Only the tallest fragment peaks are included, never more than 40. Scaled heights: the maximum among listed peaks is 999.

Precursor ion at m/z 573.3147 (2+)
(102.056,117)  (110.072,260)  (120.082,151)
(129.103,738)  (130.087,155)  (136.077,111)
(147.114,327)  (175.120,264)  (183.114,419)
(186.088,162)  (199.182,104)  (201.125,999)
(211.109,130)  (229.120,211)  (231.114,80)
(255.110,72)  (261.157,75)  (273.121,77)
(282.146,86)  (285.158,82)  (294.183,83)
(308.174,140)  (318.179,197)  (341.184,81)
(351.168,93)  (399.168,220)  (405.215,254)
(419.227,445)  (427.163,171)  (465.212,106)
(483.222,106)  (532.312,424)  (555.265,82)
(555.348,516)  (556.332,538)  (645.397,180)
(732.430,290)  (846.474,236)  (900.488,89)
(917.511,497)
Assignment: Q[Deamidated]VANSIITGNK (0.99)
Elemental formula: C48H84N14O18
Share of listed intensity explained: 61%
Bond coverage: 9 of 10
Residues the ladder does not order: Q1-V2
Peak identities:
a1	102.06
y1-H2O	129.10
y1-NH3	130.09
y1	147.11
internal-AN	186.09
a2	201.13
b2-H2O	211.11
b2	229.12
internal-ANS-H2O	255.11
y2	261.16
internal-ANS	273.12
b3-H2O	282.15
internal-VAN	285.16
y3	318.18
y4	419.23
b5-H2O	483.22
y5	532.31
y6	645.40
y7	732.43
y8	846.47
y9-NH3	900.49
y9	917.51

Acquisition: The sample was obtained from Homo sapiens. enzyme=trypsin. Fragmentation: HCD.